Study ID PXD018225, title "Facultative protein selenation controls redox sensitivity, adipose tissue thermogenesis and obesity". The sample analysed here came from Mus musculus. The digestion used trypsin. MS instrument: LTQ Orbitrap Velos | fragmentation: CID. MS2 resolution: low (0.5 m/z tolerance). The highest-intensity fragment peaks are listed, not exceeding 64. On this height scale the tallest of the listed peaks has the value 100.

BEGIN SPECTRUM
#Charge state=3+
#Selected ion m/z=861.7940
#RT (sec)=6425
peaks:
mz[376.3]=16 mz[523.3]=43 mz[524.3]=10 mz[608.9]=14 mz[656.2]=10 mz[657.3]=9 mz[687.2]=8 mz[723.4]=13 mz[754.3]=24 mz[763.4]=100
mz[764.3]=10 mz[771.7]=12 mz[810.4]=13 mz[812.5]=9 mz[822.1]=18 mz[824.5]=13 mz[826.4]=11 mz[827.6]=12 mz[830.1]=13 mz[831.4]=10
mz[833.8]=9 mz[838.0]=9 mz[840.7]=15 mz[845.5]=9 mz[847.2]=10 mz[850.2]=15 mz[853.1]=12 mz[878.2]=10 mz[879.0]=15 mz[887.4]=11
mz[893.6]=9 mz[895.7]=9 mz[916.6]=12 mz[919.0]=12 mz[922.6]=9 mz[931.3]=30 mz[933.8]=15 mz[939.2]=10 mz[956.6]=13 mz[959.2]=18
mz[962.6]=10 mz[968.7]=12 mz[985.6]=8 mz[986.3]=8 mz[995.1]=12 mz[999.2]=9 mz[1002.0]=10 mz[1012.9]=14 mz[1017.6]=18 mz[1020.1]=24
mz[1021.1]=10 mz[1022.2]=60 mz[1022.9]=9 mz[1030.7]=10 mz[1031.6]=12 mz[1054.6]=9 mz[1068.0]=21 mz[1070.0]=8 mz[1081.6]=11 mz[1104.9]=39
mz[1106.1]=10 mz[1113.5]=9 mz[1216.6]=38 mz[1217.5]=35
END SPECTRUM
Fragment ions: 376.3 is y1+ +K(tmt), 523.3 is y2+ +F, 723.4 is y4+ +SL, 810.4 is y5+ +S, 1216.6 is b10+, 608.9 is b10++, 822.1 is b14++, 887.4 is b15++ +M, 931.3 is b16++ +S, 1104.9 is b19++ +SLF, 1022.2 is b18-H2O++, 524.3 is y2+ iso1, 1217.5 is b10+ iso1
Top hit: (tmt)-MQAQASIEGAPEVTMSSLFK(tmt)
Reliability: highly likely, 90%
Formula: C107[13C]8H189N25[15N]2O35S2; Theoretical neutral mass: 2582.3490 Da; Precursor error: +4.3 ppm; Share of listed intensity explained: 33%; Bond coverage: 6 of 19; Protein: Mitochondrial adenyl nucleotide antiporter SLC25A25 (Slc25a25, A2ASZ8); Species: Mus musculus; Precursor neutral mass: 2582.360 Da